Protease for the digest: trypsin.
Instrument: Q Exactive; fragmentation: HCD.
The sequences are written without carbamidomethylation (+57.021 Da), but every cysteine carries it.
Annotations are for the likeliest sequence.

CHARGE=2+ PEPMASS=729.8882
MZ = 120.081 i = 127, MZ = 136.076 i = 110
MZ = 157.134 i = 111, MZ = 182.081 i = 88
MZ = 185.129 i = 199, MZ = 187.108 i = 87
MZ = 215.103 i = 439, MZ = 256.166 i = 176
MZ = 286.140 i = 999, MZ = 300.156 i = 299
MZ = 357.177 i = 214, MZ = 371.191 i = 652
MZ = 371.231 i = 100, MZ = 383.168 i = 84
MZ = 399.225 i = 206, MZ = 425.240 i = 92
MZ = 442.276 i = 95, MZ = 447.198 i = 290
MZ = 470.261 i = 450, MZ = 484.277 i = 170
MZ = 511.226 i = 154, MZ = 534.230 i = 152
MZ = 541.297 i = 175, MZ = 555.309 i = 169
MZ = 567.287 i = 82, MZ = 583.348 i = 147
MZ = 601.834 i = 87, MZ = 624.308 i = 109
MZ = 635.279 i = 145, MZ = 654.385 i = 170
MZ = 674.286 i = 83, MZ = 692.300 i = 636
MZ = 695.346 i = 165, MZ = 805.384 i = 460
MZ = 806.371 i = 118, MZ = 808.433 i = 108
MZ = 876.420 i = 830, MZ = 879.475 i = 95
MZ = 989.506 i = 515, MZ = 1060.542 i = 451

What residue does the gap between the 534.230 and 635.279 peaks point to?
Delta = 101.049; match: threonine (T) (residue mass 101.048).

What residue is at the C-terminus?
Tyrosine, i.e. Y.

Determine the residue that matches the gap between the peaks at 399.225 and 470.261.
The difference is 71.036, which corresponds to alanine (A), residue mass 71.037.

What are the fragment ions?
[(136.076, "Imm-Y"), (157.134, "internal AL-CO"), (182.081, "y1+"), (185.129, "internal AL"), (187.108, "a2+"), (215.103, "b2+"), (256.166, "internal ALA"), (286.140, "b3+"), (300.156, "internal DAL"), (371.191, "internal DALA"), (371.231, "a4+"), (383.168, "internal GTSH"), (399.225, "b4+"), (447.198, "y4+"), (470.261, "b5+"), (534.230, "y5+"), (583.348, "b6+"), (635.279, "y6+"), (654.385, "b7+"), (674.286, "y7-H2O+"), (692.300, "y7+"), (805.384, "y8+"), (876.420, "y9+"), (989.506, "y10+"), (1060.542, "y11+")]

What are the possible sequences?
VDALAIAIGTSHGAY [confident]

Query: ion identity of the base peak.
The signal at m/z 286.140 is annotated b3+: the first 3 residues (VDA), charge 1+.

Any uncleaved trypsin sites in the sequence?
No, none.

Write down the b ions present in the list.
b2, b3, b4, b5, b6 and b7.

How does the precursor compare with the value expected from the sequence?
The calculated m/z equals 729.8830; accordingly, the error equals +7.1 ppm.